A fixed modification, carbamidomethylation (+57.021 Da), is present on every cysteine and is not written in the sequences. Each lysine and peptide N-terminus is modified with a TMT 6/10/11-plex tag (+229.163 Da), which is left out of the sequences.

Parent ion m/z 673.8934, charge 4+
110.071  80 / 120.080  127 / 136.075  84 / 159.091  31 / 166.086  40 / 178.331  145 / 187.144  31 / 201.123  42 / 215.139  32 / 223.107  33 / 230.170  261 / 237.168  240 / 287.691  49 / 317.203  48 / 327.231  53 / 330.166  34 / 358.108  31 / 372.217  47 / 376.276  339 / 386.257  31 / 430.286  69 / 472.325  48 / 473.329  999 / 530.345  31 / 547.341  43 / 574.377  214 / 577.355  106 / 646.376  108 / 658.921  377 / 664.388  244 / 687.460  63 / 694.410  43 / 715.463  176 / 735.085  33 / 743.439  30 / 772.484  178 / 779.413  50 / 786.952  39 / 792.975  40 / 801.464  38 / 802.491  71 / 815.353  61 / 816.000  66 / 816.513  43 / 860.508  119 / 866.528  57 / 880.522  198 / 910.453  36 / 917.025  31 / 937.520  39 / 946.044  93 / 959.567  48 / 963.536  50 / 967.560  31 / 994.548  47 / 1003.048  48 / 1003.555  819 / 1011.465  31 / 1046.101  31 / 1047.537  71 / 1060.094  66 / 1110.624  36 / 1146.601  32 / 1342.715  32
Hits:
#1 SIFSPVVKLNSEMDITPK, very strong, 99%
Formula: C114[13C]12H209N24[15N]3O34S | Monoisotopic mass: 2691.5490 Da | Intensity explained: 77% | Bond coverage: 15 of 17 | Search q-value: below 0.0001 | Taxon: Homo sapiens | Neutral mass: 2691.544 Da
What each peak is: 120.080 -> imm(F) | 187.144 -> internal-IT-CO | 215.139 -> internal-IT | 230.170 -> cleaved tag | 237.168 -> y2++ | 287.691 -> y3++ | 317.203 -> b1 | 330.166 -> internal-DIT | 376.276 -> y1 | 430.286 -> b2 | 473.329 -> y2 | 574.377 -> y3 | 577.355 -> b3 | 646.376 -> b4-H2O | 658.921 -> b8++ | 664.388 -> b4 | 687.460 -> y4 | 715.463 -> b9++ | 772.484 -> b10++ | 802.491 -> y5 | 816.000 -> b11++ | 860.508 -> b6 | 880.522 -> b12++ | 917.025 -> y12++ | 937.520 -> b13-NH3++ | 946.044 -> b13++ | 994.548 -> b14-H2O++ | 1003.555 -> b14++ | 1060.094 -> b15++ | 1110.624 -> b16++

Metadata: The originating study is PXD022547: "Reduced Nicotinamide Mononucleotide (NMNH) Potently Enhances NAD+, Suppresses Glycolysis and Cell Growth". Sample: Homo sapiens. Enzyme: trypsin. Spectra from Orbitrap Fusion Lumos, fragmentation method HCD.